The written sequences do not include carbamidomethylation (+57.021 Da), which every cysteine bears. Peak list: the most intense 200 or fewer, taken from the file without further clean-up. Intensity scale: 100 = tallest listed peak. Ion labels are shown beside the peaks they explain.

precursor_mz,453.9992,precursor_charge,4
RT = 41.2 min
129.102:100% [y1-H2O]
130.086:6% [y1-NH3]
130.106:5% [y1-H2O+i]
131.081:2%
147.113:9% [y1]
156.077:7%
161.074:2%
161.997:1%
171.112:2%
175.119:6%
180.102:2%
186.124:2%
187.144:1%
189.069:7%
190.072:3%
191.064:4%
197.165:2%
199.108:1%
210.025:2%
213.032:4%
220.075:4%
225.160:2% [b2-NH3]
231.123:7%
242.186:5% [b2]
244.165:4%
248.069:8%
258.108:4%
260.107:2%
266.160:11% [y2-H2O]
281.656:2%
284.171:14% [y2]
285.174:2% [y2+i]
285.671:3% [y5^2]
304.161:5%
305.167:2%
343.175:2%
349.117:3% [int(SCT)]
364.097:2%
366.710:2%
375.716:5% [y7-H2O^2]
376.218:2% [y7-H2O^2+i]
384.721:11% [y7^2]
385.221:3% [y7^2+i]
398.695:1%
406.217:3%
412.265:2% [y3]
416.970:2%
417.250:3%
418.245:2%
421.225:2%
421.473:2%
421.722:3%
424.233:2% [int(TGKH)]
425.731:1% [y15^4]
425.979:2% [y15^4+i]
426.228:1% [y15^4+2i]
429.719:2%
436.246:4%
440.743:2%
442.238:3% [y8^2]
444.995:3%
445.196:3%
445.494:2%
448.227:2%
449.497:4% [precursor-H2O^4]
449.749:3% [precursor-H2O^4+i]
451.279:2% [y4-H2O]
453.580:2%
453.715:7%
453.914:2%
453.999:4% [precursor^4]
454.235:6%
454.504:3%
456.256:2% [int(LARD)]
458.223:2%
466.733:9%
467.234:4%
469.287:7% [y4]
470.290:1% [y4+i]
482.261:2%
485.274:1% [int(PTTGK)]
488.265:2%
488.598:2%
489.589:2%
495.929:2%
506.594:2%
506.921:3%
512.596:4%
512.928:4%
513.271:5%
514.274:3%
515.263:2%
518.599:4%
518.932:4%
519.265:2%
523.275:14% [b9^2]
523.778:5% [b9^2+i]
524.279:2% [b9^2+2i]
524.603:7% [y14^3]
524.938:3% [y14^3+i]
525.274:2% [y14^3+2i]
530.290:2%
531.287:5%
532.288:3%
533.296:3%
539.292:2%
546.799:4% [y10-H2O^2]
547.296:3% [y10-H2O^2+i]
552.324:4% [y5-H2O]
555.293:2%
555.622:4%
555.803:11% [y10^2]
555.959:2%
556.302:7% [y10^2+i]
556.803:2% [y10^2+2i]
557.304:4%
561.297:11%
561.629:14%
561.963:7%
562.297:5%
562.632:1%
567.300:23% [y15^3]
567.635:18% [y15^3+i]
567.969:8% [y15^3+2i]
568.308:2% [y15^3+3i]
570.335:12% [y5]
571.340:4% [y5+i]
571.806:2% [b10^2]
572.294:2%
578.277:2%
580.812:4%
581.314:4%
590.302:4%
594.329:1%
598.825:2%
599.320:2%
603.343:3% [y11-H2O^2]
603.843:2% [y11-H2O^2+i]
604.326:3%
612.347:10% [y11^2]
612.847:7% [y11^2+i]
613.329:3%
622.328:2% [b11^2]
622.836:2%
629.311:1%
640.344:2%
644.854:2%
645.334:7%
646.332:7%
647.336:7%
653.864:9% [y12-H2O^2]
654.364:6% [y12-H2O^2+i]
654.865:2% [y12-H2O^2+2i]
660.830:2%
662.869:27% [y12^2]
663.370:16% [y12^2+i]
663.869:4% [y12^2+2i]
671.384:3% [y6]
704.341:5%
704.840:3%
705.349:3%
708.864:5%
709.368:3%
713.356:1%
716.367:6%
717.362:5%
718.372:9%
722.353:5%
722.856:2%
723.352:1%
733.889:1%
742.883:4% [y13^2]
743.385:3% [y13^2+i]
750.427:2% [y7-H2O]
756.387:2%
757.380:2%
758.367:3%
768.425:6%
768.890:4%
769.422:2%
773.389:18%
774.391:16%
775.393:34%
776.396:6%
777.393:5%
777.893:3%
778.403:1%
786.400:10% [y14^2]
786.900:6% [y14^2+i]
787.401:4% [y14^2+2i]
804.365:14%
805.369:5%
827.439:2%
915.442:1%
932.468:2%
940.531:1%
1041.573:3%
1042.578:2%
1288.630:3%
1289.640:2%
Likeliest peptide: IKSCTLARDPTTGKHK (prob. 99%)
Formula: C76H133N25O24S | Precursor error: +0.1 ppm | Share of listed intensity explained: 48% | Bond coverage: 14 of 15 | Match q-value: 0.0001 | Order not shown by the fragments: A7-R8

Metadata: Species listed for the study: Homo sapiens and Mus musculus. Digestion: trypsin. The mass spectrometer was Q Exactive.